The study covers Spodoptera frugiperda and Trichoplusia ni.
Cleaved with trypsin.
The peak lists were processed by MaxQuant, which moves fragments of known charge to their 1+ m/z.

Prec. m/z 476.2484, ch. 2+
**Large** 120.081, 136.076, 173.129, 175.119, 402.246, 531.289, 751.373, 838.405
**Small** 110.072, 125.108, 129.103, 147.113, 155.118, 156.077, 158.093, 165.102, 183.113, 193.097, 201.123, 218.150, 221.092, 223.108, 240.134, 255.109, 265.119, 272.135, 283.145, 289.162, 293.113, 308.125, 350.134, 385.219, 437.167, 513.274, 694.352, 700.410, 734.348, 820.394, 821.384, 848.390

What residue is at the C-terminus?
R = arginine.

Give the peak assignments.
y1	175.119
y2	289.162
y3	402.246
y4	531.289
y5	694.352
y6	751.373
y7	838.405
b2	201.123
y1-NH3	158.093
y2-NH3	272.135
y3-NH3	385.219
y4-H2O	513.274
y6-NH3	734.348
y7-H2O	820.394
y7-NH3	821.384
b2-H2O	183.113
b3-H2O	240.134
a2	173.129
int. GY-CO	193.097
int. GY	221.092
int. YE-CO	265.119
int. YE	293.113
int. SGY	308.125
int. GYE	350.134
int. SGYE	437.167
imm(Y)	136.076

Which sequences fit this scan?
LSGYEINR (99%)

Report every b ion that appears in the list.
b2.

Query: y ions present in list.
y1, y2, y3, y4, y5, y6 and y7.

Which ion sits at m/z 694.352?
At m/z 694.352 the ion is y5, which denotes the last 5 residues (YEINR), charge 1+.